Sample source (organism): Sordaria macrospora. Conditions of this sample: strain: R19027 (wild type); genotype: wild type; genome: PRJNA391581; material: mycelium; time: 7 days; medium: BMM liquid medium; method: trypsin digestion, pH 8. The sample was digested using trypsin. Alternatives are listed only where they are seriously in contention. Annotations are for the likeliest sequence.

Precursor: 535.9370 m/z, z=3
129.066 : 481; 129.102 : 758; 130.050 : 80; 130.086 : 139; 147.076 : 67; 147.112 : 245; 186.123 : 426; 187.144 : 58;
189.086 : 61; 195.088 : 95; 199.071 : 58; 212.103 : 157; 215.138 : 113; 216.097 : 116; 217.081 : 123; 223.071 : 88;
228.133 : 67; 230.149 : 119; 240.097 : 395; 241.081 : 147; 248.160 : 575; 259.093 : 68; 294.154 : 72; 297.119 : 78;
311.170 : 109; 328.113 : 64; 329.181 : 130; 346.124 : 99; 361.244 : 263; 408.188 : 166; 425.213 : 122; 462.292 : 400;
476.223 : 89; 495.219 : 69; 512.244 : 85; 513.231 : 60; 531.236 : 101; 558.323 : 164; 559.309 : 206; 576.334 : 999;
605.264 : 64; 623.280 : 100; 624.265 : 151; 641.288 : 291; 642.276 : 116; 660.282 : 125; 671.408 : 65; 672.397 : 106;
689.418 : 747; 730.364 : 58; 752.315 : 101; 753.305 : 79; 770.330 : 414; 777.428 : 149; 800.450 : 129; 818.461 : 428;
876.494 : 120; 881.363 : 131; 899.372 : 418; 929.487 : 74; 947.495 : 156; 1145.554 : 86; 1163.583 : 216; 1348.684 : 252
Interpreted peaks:
m/z 147.112: y(1)
m/z 248.160: y(2)
m/z 361.244: y(3)
m/z 462.292: y(4)
m/z 576.334: y(5)
m/z 689.418: y(6)
m/z 818.461: y(7)
m/z 947.495: y(8)
m/z 1163.583: y(10)
m/z 1348.684: y(12)
m/z 623.280: b(11)^2
m/z 129.102: y(1)-H2O
m/z 130.086: y(1)-NH3
m/z 230.149: y(2)-H2O
m/z 558.323: y(5)-H2O
m/z 559.309: y(5)-NH3
m/z 671.408: y(6)-H2O
m/z 672.397: y(6)-NH3
m/z 800.450: y(7)-H2O
m/z 929.487: y(8)-H2O
m/z 240.097: b(2)-H2O
m/z 241.081: b(2)-NH3
m/z 297.119: b(3)-H2O
m/z 425.213: b(4)-H2O
m/z 512.244: b(5)-H2O
m/z 513.231: b(5)-NH3
m/z 641.288: b(6)-H2O
m/z 642.276: b(6)-NH3
m/z 770.330: b(7)-H2O
m/z 899.372: b(8)-H2O
m/z 186.123: internal-GK
m/z 187.144: internal-TL-CO
m/z 189.086: internal-SE-CO
m/z 199.071: internal-SE-H2O
m/z 215.138: internal-TL
m/z 216.097: internal-NT
m/z 217.081: internal-SE
m/z 228.133: internal-LN
m/z 259.093: internal-EE
m/z 311.170: internal-LNT-H2O
m/z 328.113: internal-SEE-H2O
m/z 329.181: internal-LNT
m/z 346.124: internal-SEE
Call: EQGKSEEELNTLTK [0.99]
Mods: none | Molecular formula: C66H112N18O28 | Theoretical neutral mass: 1604.7893 Da | Mass error: -0.1 ppm | Share of listed intensity explained: 79% | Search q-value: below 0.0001 | Source protein: Aromatic-L-amino-acid decarboxylase (SMACR_00940, A0A8S8ZWU6) | Residues: 439-452 | Species: Sordaria macrospora